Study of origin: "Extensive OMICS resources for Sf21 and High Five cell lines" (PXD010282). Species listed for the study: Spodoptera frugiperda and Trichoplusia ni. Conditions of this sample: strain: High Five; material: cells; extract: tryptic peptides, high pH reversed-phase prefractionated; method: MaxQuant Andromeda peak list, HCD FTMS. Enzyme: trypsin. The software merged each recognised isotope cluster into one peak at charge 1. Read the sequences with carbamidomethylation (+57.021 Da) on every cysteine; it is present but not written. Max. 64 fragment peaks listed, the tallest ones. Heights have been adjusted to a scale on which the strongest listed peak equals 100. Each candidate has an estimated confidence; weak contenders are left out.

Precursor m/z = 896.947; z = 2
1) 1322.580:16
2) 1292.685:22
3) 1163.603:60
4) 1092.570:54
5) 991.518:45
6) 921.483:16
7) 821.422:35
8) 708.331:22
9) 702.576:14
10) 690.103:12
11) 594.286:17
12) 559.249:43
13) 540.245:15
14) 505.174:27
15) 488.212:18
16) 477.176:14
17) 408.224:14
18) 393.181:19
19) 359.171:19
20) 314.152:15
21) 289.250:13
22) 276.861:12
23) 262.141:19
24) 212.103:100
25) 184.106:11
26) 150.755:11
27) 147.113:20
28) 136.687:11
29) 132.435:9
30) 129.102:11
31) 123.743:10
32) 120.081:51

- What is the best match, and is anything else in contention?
  AAPNFEATAVINGEFNK
How sure: 99%

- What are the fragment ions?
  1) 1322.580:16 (?)
2) 1292.685:22 (?)
3) 1163.603:60 (y11+)
4) 1092.570:54 (y10+)
5) 991.518:45 (y9+)
6) 921.483:16 (?)
7) 821.422:35 (y7+)
8) 708.331:22 (y6+)
9) 702.576:14 (?)
10) 690.103:12 (?)
11) 594.286:17 (y5+)
12) 559.249:43 (internal-PNFEA)
13) 540.245:15 (?)
14) 505.174:27 (?)
15) 488.212:18 (internal-PNFE)
16) 477.176:14 (?)
17) 408.224:14 (y3+)
18) 393.181:19 (?)
19) 359.171:19 (internal-PNF)
20) 314.152:15 (?)
21) 289.250:13 (?)
22) 276.861:12 (?)
23) 262.141:19 (?)
24) 212.103:100 (internal-PN)
25) 184.106:11 (internal-PN-CO)
26) 150.755:11 (?)
27) 147.113:20 (y1+)
28) 136.687:11 (?)
29) 132.435:9 (?)
30) 129.102:11 (y1-H2O+)
31) 123.743:10 (?)
32) 120.081:51 (immonium F)